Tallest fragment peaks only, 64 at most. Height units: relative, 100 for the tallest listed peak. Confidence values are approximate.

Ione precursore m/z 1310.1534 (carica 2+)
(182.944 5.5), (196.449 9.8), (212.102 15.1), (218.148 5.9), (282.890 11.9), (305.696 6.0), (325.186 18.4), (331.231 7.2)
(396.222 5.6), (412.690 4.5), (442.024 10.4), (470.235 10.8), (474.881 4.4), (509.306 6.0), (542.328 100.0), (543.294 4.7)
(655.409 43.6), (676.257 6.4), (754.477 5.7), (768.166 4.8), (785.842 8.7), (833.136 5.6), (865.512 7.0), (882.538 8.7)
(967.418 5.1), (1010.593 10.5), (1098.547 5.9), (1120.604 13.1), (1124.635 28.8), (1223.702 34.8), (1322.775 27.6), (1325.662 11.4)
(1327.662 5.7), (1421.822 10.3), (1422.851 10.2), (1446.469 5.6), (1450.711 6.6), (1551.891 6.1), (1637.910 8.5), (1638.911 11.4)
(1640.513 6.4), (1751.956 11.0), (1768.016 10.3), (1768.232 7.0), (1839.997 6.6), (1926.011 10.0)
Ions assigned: 218.148 -> y2, 331.231 -> y3, 542.328 -> y5, 655.409 -> y6, 754.477 -> y7, 882.538 -> y8, 1010.593 -> y9, 1124.635 -> y10, 1223.702 -> y11, 1322.775 -> y12, 1421.822 -> y13, 1637.910 -> y15, 1751.956 -> y16, 1926.011 -> y18, 865.512 -> y8-17, 676.257 -> b7-18, 212.102 -> int(PN), 325.186 -> int(LPN), 396.222 -> int(PNIA), 470.235 -> int(VNQQ), 1638.911 -> y15 iso1
Shortlist:
1. FTSDDGASSNSEVVVNQQVLPNIAK [99%]
Molecular formula: C111H179N31O42 | Calculated monoisotopic mass: 2618.2824 Da | Bonds covered: 14 of 24 | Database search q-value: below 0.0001 | From protein: Phosphopantothenate--cysteine ligase (PPCS, A0A671W681) | Species: Sparus aurata | Precursor neutral mass: 2618.292 Da

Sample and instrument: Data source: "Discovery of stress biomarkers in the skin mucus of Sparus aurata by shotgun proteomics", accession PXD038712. Material from Sparus aurata was analysed. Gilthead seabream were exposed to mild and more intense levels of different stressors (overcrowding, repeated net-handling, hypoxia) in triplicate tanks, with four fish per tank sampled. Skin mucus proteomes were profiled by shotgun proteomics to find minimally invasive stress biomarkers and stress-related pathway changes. Sample details: material: skin mucus; treatment: hypoxia. Proteolysis: trypsin. Data acquired on Q Exactive.